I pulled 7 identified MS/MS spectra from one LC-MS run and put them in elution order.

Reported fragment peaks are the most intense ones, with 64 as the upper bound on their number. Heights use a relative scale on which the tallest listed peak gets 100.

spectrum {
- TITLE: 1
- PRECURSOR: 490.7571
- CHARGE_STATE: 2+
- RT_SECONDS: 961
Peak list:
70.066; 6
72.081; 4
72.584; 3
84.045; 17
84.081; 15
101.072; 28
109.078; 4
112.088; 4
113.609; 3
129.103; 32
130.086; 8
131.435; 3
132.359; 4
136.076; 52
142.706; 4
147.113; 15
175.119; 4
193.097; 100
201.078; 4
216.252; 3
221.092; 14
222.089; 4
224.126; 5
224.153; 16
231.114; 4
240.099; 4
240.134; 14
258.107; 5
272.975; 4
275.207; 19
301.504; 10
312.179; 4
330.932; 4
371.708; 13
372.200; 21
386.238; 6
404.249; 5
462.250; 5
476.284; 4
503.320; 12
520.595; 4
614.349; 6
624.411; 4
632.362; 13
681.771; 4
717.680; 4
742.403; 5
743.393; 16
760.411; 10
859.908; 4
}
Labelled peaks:
mz,ion
147.113,y1
275.207,y2
404.249,y3
503.320,y4
632.362,y5
760.411,y6
462.250,y7(2+)
221.092,b2
129.103,y1-H2O
130.086,y1-NH3
386.238,y3-H2O
614.349,y5-H2O
742.403,y6-H2O
743.393,y6-NH3
371.708,y6-H2O(2+)
372.200,y6-NH3(2+)
193.097,a2
240.099,internal QE-H2O
258.107,internal QE
72.081,Imm-V
84.045,Imm-E-H2O
84.081,Imm-K-NH3
101.072,Imm-Q
136.076,Imm-Y
Ranking:
  GYQEVEKK	0.99
PTMs: none
Formula: C43H69N11O15
Precursor neutral mass: 979.500 Da

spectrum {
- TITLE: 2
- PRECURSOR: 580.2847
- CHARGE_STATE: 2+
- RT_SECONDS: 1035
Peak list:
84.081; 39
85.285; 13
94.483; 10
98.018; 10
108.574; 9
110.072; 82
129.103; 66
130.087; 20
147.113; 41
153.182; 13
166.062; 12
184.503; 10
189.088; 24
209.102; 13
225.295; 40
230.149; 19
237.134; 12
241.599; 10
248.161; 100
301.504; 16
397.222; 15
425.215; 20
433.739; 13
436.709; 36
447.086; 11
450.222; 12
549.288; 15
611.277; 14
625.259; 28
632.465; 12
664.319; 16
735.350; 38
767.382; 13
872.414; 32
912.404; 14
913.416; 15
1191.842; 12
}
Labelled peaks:
mz,ion
147.113,y1
248.161,y2
450.222,y4
549.288,y5
664.319,y6
735.350,y7
872.414,y8
436.709,y8(2+)
189.088,b2
425.215,b4
611.277,b6
912.404,b9
129.103,y1-H2O
130.087,y1-NH3
230.149,y2-H2O
397.222,a4
209.102,internal HA
237.134,internal VH
84.081,Imm-K-NH3
110.072,Imm-H
913.416,b9+i
Ranking:
  TSVHADVSDTK	0.99
PTMs: none
Formula: C47H78N14O20
Precursor neutral mass: 1158.555 Da

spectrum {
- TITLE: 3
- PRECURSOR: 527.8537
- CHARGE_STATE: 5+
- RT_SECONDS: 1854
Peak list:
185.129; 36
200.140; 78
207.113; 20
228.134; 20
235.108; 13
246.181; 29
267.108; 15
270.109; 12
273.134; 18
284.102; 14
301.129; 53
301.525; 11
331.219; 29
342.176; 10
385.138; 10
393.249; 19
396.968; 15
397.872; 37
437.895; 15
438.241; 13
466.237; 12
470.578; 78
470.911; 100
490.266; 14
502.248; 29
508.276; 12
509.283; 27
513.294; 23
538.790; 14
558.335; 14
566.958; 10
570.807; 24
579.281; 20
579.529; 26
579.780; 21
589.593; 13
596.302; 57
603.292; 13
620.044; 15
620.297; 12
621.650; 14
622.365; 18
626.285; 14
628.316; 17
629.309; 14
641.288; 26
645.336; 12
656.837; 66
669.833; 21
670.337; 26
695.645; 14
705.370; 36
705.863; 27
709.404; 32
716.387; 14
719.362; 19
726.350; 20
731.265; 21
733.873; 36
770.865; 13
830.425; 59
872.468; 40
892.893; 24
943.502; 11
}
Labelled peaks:
mz,ion
246.181,y2
393.249,y3
508.276,y4
645.336,y5
438.241,y12(3+)
566.958,y15(3+)
726.350,y19(3+)
490.266,y4-H2O
Ranking:
  SAYHEDAYDDRGVIRGNAHDFVK	0.90
PTMs: none
Formula: C114H167N35O38
Precursor neutral mass: 2634.232 Da

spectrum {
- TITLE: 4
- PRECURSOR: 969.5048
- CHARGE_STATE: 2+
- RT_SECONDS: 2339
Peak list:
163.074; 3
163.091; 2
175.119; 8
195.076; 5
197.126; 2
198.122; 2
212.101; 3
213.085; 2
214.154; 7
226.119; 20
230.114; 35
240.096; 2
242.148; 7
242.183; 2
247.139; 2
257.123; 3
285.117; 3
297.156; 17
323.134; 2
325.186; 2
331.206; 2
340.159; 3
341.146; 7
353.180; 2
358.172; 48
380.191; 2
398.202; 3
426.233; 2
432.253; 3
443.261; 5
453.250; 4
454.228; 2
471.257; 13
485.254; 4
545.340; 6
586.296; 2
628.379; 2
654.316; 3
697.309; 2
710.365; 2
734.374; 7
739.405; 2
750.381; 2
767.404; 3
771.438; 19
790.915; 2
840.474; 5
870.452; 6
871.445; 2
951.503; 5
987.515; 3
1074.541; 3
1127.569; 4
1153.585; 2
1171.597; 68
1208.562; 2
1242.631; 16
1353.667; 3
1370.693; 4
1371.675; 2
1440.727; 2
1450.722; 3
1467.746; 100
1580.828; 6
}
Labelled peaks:
mz,ion
175.119,y1
331.206,y3
432.253,y4
545.340,y5
771.438,y7
987.515,y9
1074.541,y10
1171.597,y11
586.296,y11(2+)
1242.631,y12
1370.693,y13
1467.746,y14
734.374,y14(2+)
1580.828,y15
790.915,y15(2+)
230.114,b2
358.172,b3
471.257,b4
767.404,b7
485.254,y9-H2O(2+)
1153.585,y11-H2O
1353.667,y13-NH3
1450.722,y14-NH3
212.101,b2-H2O
213.085,b2-NH3
340.159,b3-H2O
341.146,b3-NH3
453.250,b4-H2O
454.228,b4-NH3
750.381,b7-NH3
443.261,a4
739.405,a7
198.122,internal PQ-CO
214.154,internal QL-CO
226.119,internal PQ
242.148,internal QL
257.123,internal QQ
297.156,internal PQA
Ranking:
  TQQLPQAPSSEPELTGVR	0.99
PTMs: none
Formula: C82H136N24O30
Precursor neutral mass: 1936.995 Da

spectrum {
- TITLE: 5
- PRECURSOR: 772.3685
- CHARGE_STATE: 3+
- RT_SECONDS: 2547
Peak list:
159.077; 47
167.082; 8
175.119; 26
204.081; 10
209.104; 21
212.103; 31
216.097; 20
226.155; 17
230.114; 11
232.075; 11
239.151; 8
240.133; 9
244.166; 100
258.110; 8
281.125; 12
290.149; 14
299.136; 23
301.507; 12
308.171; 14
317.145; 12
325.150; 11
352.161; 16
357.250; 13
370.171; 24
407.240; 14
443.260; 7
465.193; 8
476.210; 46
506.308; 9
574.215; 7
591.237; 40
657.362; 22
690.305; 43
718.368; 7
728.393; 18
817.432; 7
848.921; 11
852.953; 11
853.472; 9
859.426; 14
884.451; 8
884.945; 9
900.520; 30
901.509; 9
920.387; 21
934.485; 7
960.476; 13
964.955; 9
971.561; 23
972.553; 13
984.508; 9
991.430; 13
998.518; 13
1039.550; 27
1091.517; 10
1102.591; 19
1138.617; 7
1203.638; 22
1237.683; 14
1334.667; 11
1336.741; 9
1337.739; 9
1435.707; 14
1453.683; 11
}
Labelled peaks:
mz,ion
244.166,y2
357.250,y3
900.520,y8
971.561,y9
1102.591,y10
1203.638,y11
1334.667,y12
718.368,y13(2+)
848.921,y16(2+)
884.451,y17(2+)
159.077,b2
216.097,b3
317.145,b4
226.155,y2-H2O
299.136,b4-H2O
370.171,b5-H2O
212.103,internal AGT-H2O
230.114,internal AGT
884.945,y17(2+)+i
Ranking:
  SAGTAC(cam)AGGFTMTMAGTEQKIPK	0.99
PTMs: carbamidomethylation on C6
Formula: C96H159N27O33S3
Precursor neutral mass: 2314.084 Da

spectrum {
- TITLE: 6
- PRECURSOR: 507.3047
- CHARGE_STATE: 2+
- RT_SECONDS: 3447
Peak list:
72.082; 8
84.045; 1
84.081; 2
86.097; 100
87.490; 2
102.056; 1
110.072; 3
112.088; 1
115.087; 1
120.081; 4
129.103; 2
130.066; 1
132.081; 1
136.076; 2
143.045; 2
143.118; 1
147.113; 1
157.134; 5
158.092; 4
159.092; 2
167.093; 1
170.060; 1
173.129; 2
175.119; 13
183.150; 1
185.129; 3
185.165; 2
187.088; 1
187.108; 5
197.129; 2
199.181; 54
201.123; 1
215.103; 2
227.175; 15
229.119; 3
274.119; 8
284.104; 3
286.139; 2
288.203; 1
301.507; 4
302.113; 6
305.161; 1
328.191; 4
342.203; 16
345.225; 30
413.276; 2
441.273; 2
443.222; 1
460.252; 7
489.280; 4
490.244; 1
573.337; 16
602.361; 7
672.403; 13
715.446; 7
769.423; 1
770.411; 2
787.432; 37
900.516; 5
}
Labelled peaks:
mz,ion
175.119,y1
288.203,y2
345.225,y3
460.252,y4
573.337,y5
672.403,y6
787.432,y7
900.516,y8
227.175,b2
342.203,b3
441.273,b4
158.092,y1-NH3
443.222,y4-NH3
769.423,y7-H2O
770.411,y7-NH3
199.181,a2
413.276,a4
187.108,internal DV-CO
201.123,internal LD-CO
215.103,internal DV
229.119,internal LD
286.139,internal LDG
72.082,Imm-V
86.097,Imm-L/I
112.088,Imm-R-NH3
Ranking:
  LLDVLDGLR	0.99
PTMs: none
Formula: C45H80N12O14
Precursor neutral mass: 1012.595 Da

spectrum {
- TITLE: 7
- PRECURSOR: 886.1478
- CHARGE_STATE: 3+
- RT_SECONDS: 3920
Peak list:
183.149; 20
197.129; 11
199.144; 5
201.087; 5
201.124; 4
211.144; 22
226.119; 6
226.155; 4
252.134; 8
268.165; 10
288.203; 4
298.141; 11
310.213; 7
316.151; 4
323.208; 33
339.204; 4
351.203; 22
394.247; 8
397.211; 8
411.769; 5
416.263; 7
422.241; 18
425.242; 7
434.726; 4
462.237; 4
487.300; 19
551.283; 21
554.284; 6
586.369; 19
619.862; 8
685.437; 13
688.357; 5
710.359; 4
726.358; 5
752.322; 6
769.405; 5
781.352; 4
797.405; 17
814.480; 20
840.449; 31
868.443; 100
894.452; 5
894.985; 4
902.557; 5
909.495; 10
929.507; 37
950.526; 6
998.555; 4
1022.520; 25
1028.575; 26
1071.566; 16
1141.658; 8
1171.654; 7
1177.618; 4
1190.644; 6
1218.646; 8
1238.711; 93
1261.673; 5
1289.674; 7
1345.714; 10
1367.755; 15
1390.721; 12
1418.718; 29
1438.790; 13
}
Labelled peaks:
mz,ion
288.203,y2
416.263,y3
487.300,y4
586.369,y5
685.437,y6
814.480,y7
929.507,y8
1028.575,y9
1141.658,y10
1238.711,y11
619.862,y11(2+)
1367.755,y12
1438.790,y13
797.405,b7
868.443,b8
434.726,b8(2+)
1022.520,b10
1218.646,b12
1289.674,b13
1418.718,b14
551.283,b11-H2O(2+)
840.449,a8
1190.644,a12
1390.721,a14
183.149,internal PL-CO
197.129,internal PV
199.144,internal VV
201.087,internal AE
211.144,internal PL
226.119,internal APG
252.134,internal PGP
268.165,internal PVA
298.141,internal AEP
310.213,internal PLV
351.203,internal PGPV
397.211,internal PVAE
422.241,internal PGPVA
425.242,internal PLVD
554.284,internal PLVDE
Ranking:
  RPTWNAAAPGPVAEPLVDEVVAQLR	0.99
PTMs: none
Formula: C119H190N34O35
Precursor neutral mass: 2655.422 Da

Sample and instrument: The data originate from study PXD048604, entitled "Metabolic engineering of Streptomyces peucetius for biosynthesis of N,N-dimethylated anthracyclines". Origin (species): Streptomyces peucetius subsp. caesius. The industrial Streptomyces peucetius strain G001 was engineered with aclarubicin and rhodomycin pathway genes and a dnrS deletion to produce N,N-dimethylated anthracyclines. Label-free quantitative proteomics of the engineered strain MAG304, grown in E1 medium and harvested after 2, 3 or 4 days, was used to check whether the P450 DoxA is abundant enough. Cleaved with trypsin. Instrument and fragmentation method: Q Exactive HF, HCD.